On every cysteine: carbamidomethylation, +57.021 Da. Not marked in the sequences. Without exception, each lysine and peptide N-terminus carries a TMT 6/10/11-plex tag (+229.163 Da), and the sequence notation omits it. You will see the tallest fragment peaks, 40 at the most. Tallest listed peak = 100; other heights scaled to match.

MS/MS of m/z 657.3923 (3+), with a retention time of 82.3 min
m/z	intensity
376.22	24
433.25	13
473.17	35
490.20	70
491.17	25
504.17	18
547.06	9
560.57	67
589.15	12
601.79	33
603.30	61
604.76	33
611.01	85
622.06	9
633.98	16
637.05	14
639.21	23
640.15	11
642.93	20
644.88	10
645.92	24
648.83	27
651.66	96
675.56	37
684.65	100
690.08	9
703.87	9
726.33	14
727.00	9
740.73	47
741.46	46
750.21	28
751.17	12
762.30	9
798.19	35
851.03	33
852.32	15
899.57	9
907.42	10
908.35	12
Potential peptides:
- RYNVPFLTFINK (firm)
Modified residues: only the fixed ones | Molecular formula: C89[13C]8H150N20[15N]2O21 | Monoisotopic mass: 1969.1555 Da | Precursor error: -0.2 ppm | Explained intensity: 60% | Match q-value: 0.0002 | Protein: Elongation factor G, mitochondrial (Gfm1, Q8K0D5) | Protein positions: 165-176 | Protein's organism: Mus musculus | Observed mass: 1969.155 Da
Assignments:
376.22	24	y1
433.25	13	?
473.17	35	?
490.20	70	y2
491.17	25	y2 M+1
504.17	18	b6++
547.06	9	?
560.57	67	b7++
589.15	12	?
601.79	33	b8-H2O++
603.30	61	y3
604.76	33	y8++
611.01	85	b8++
622.06	9	?
633.98	16	?
637.05	14	?
639.21	23	?
640.15	11	?
642.93	20	?
644.88	10	?
645.92	24	?
648.83	27	?
651.66	96	p-H2O+++
675.56	37	?
684.65	100	b9++
690.08	9	?
703.87	9	?
726.33	14	?
727.00	9	?
740.73	47	b10++
741.46	46	?
750.21	28	?
751.17	12	?
762.30	9	b4
798.19	35	b11++
851.03	33	?
852.32	15	?
899.57	9	?
907.42	10	?
908.35	12	?

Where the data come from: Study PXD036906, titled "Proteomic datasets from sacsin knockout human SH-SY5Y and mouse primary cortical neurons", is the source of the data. The sample was taken from Mus musculus. Digested with trypsin. Ion dissociation was performed by CID. MS2 resolution: low (0.5 m/z tolerance).